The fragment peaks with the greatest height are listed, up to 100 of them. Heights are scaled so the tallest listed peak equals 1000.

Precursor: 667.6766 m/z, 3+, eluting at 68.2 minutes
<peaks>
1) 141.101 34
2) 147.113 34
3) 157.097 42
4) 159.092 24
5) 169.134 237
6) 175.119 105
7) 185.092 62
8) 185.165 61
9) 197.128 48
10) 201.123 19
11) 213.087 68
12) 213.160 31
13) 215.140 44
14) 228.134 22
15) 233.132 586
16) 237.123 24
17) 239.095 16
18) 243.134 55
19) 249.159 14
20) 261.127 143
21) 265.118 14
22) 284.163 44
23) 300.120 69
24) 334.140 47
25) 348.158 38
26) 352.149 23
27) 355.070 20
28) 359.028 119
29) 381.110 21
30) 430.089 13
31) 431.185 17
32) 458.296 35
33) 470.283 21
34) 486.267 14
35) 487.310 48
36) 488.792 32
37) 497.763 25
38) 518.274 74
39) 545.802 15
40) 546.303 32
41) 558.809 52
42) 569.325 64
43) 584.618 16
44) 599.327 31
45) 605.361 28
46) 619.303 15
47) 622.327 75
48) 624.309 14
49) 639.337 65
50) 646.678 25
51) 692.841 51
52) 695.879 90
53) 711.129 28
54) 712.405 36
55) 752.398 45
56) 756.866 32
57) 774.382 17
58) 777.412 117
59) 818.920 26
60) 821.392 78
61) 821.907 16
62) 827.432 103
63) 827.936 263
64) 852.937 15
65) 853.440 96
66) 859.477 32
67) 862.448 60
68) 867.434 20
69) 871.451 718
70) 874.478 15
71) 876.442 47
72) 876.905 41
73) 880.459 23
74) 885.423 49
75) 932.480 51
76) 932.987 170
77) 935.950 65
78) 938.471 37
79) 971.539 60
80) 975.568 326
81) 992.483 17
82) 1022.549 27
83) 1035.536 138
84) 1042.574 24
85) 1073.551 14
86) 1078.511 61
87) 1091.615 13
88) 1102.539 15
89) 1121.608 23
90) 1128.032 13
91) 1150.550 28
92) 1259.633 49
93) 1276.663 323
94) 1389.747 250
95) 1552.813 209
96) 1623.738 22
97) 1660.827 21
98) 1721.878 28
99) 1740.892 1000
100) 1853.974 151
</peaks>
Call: M[Oxidation]ISTYLGEDVFLEGVRR, high, 99%
Molecular formula: C88H141N23O28S | Mass error: +2.1 ppm | Intensity explained: 49% | Bond coverage: 10 of 16 | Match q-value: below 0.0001 | From protein: Aminopeptidase (SMACR_00380, A0A8S8ZP02) | Taxon: Sordaria macrospora | Precursor neutral mass: 2000.008 Da | Order not shown by the fragments: G7-E8, V10-E13, G14-R16
Matched peaks: 157.097: internal-GV, 175.119: y_1, 197.128: b_2-CH4SO, 201.123: internal-IS, 215.140: internal-LE-CO, 233.132: a_2, 237.123: internal-TY-CO, 243.134: internal-LE, 261.127: b_2, 265.118: internal-TY, 284.163: b_3-CH4SO, 334.140: internal-STY-H2O, 348.158: b_3, 352.149: internal-STY, 470.283: y_4-NH3, 487.310: y_4, 545.802: y_9(2+), 599.327: y_5-NH3, 712.405: y_6-NH3, 818.920: y_14-NH3(2+), 827.432: y_14(2+), 859.477: y_7-NH3, 975.568: y_8, 1259.633: y_11-NH3, 1276.663: y_11, 1389.747: y_12, 1552.813: y_13, 1740.892: y_15, 1853.974: y_16

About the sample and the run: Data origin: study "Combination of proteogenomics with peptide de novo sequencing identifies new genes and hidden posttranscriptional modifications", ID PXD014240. In terms of species, the sample is from Sordaria macrospora. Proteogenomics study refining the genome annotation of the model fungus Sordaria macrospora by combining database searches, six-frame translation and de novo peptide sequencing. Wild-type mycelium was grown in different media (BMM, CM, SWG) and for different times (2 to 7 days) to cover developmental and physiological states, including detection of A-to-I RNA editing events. The sample: strain: R19027 (wild type); genotype: wild type; genome: PRJNA391581; material: mycelium; time: 7 days; medium: BMM liquid medium; method: trypsin digestion, pH 8. The protease here was trypsin.